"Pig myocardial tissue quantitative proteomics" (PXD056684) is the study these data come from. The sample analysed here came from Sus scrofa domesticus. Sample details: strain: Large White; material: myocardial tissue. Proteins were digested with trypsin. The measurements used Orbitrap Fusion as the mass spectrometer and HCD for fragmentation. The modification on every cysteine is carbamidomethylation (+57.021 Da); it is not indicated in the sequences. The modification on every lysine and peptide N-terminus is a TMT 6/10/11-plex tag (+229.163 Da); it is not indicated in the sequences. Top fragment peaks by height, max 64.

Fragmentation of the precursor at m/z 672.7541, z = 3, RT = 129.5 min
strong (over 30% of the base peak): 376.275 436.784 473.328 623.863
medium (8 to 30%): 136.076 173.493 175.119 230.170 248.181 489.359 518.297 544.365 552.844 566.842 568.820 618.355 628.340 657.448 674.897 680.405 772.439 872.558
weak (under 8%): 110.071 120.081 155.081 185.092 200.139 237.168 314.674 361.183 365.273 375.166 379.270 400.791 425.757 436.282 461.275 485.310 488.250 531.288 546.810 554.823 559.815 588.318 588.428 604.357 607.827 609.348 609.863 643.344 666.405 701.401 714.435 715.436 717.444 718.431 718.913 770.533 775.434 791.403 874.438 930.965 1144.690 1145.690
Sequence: KGLDPYNILAPK (confidence 99%)
Modifications: only the fixed ones | Molecular formula: C86[13C]12H161N18[15N]3O23 | Calculated mass: 2015.2388 Da | Precursor error: +0.8 ppm | From protein: Cytochrome c oxidase subunit 5B, mitochondrial (COX5B, Q5S3G4) | Location: 57-68 | Taxon: Sus scrofa | Order not fixed by the main ion series: K1-L3
Interpreted peaks: 376.275 [y1], 473.328 [y2], 237.168 [y2 2+], 544.365 [y3], 657.448 [y4], 770.533 [y5], 1144.690 [y8], 379.270 [b3 2+], 872.558 [b4], 436.784 [b4 2+], 485.310 [b5 2+], 566.842 [b6 2+], 623.863 [b7 2+], 680.405 [b8 2+], 375.166 [int(PYN)], 488.250 [int(PYNI)], 136.076 [imm(Y)], 230.170 [cleaved tag], 1145.690 [y8 isotope]